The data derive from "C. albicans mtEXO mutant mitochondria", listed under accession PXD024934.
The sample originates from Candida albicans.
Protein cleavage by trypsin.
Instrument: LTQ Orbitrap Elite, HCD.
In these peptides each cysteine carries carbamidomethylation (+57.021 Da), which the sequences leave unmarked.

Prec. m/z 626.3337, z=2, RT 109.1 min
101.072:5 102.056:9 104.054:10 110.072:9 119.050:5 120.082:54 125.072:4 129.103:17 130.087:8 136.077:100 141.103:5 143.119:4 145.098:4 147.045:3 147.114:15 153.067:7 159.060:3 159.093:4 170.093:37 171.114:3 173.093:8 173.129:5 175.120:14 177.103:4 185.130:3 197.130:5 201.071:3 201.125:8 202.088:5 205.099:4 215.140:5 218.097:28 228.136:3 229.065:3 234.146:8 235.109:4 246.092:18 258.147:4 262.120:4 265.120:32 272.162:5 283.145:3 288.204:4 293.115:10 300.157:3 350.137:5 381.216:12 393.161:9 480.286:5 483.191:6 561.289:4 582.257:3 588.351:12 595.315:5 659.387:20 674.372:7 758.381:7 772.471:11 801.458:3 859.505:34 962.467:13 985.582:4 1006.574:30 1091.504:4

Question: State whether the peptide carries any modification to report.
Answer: Negative.

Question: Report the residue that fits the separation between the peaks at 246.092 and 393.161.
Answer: Measured gap 147.069 versus residue mass 147.068: a match to phenylalanine (F).

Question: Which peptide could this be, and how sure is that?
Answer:
1) NMFSLATQAIR (firm, 99%)

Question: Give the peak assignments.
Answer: immonium Q 101.072; immonium M 104.054; immonium F 120.082; y1+ 175.120; a2+ 218.097; b2-NH3+ 229.065; b2+ 246.092; int. SLA 272.162; y2+ 288.204; b3+ 393.161; y5+ 588.351; y6+ 659.387; y7+ 772.471; y8+ 859.505; y9+ 1006.574